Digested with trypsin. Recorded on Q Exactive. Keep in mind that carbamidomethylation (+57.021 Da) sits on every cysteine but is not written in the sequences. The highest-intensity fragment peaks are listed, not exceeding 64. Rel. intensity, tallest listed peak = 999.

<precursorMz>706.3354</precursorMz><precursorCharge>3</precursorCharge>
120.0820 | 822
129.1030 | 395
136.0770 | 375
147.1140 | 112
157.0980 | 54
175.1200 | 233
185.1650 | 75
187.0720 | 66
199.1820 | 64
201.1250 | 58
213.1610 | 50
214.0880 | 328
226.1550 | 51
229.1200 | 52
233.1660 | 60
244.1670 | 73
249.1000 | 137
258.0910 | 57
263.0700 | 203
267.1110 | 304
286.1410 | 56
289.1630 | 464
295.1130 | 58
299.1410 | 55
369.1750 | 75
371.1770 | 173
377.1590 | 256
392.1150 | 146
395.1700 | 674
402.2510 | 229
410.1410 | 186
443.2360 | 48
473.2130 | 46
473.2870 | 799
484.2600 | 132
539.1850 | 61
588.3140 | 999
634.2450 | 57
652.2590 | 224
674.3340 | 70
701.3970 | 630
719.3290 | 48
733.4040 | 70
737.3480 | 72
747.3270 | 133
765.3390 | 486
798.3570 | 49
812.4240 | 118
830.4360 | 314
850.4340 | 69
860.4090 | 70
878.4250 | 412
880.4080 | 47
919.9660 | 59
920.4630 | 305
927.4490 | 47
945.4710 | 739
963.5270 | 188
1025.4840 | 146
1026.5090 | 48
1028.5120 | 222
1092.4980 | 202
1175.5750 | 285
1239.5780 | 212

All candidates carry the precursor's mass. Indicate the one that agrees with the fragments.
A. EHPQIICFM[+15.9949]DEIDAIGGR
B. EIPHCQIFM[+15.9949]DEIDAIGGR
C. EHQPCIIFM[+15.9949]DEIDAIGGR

Result: C, EHQPCIIFM[+15.9949]DEIDAIGGR. The matched b and y ions number 14 for A, 13 for B and 16 for C.

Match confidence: high
Explained peaks:
* 175.1200 = y1
* 289.1630 = y3
* 402.2510 = y4
* 473.2870 = y5
* 588.3140 = y6
* 701.3970 = y7
* 830.4360 = y8
* 945.4710 = y9
* 1092.4980 = y10
* 1239.5780 = y11
* 267.1110 = b2
* 395.1700 = b3
* 652.2590 = b5
* 765.3390 = b6
* 878.4250 = b7
* 1025.4840 = b8
* 812.4240 = y8-H2O
* 927.4490 = y9-H2O
* 1028.5120 = y10-CH4SO
* 1175.5750 = y11-CH4SO
* 249.1000 = b2-H2O
* 377.1590 = b3-H2O
* 634.2450 = b5-H2O
* 747.3270 = b6-H2O
* 860.4090 = b7-H2O
* 737.3480 = a6
* 850.4340 = a7
* 187.0720 = internal DA
* 201.1250 = internal ID-CO
* 229.1200 = internal ID
* 258.0910 = internal PC
* 263.0700 = internal M[+15.9949]D
* 295.1130 = internal FM[+15.9949]
* 371.1770 = internal PCI
* 392.1150 = internal M[+15.9949]DE
* 410.1410 = internal FM[+15.9949]D
* 484.2600 = internal PCII
* 539.1850 = internal FM[+15.9949]DE
* 120.0820 = imm. F